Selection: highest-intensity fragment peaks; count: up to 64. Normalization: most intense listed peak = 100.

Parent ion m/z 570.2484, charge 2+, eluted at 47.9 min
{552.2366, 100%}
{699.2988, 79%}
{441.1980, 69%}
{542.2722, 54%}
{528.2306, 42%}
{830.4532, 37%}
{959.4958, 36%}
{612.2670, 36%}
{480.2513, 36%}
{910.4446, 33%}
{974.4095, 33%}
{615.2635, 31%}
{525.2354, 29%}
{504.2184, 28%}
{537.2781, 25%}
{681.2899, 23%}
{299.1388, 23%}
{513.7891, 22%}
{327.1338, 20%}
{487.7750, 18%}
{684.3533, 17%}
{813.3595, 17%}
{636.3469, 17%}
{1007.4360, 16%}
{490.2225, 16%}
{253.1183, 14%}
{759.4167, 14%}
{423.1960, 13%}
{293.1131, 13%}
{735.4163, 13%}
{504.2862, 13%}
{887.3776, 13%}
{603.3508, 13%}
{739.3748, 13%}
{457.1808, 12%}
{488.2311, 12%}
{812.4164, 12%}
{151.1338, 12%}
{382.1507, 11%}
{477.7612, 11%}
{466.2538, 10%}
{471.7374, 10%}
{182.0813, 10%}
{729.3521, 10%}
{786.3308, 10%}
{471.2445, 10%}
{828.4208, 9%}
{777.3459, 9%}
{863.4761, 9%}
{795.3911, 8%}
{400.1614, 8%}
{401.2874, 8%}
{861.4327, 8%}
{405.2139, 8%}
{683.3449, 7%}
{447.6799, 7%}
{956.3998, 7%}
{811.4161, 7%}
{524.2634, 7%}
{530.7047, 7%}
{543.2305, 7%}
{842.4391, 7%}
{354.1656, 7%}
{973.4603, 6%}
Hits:
- YYPTSSSTSF	0.99
Elemental formula: C52H70N10O19
Mass error: +0.3 ppm
Cleavages seen: 7 of 9
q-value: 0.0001
Observed mass: 1138.482 Da
Fragment annotation: {"253.1183": "y2", "354.1656": "y3", "441.1980": "y4", "528.2306": "y5", "615.2635": "y6", "813.3595": "y8", "327.1338": "b2", "525.2354": "b4", "612.2670": "b5", "699.2988": "b6", "786.3308": "b7", "887.3776": "b8", "974.4095": "b9", "681.2899": "b6-H2O", "956.3998": "b9-H2O", "299.1388": "a2"}

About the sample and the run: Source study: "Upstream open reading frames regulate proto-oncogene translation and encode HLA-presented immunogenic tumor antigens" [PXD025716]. The sample was prepared from Homo sapiens. Immunopeptidome study searching for HLA class I ligands derived from upstream open reading frames (uORFs) in malignant and benign tissues to find tumor-associated antigens. This deposit holds only benign CD34-enriched hematopoietic progenitor cells from five donors, each measured in 3 to 5 technical replicate injections. Conditions of this sample: material: CD34-enriched hematopoietic progenitor cells from mobilized blood; clinical group: benign (no hematological malignancy); extract: HLA class I peptides (W6/32 immunoaffinity); method: nano-LC-MS/MS, Orbitrap Fusion Lumos, CID, positive. Digestion: none; peptides measured without protease treatment. The technique used to fragment the peptides was CID.